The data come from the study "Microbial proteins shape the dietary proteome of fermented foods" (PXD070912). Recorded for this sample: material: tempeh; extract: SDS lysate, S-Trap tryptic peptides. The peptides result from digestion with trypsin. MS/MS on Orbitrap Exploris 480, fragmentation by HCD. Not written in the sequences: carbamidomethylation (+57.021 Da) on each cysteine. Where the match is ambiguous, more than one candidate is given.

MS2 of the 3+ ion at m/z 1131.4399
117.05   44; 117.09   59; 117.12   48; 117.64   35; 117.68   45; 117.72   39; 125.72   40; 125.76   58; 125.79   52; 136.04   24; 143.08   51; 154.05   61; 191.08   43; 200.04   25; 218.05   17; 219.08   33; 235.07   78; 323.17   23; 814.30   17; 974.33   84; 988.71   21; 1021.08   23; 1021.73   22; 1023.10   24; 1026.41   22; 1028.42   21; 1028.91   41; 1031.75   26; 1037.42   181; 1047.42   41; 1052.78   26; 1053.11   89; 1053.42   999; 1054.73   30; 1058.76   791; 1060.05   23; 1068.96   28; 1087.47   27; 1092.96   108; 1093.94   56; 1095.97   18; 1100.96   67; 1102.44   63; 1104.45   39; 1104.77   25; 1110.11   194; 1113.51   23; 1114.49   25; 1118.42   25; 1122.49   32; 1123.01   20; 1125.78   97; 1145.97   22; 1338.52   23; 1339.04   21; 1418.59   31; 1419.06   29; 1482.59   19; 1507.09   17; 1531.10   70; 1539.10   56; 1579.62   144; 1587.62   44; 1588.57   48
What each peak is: 235.07 b2, 814.30 y6, 1021.08 y24^3+, 1053.42 y25^3+, 1092.96 y17^2+, 1102.44 y8, 1110.11 precursor-CH4SO^3+, 1125.78 precursor-NH3^3+, 1145.97 b19^2+, 1338.52 y21^2+, 1482.59 y23^2+, 1531.10 y24^2+, 1579.62 y25^2+
Ranking:
- SM[Oxidation]PPQCSCEDIRLNSCHSDCKSCMCTR | 90%
Calculated mass: 3391.3059 Da
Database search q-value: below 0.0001
Measured neutral mass: 3391.298 Da
Order not fixed by the main ion series: S1-M2, Q5-C6, S7-D10, I11-D19, C20-K21, S22-R27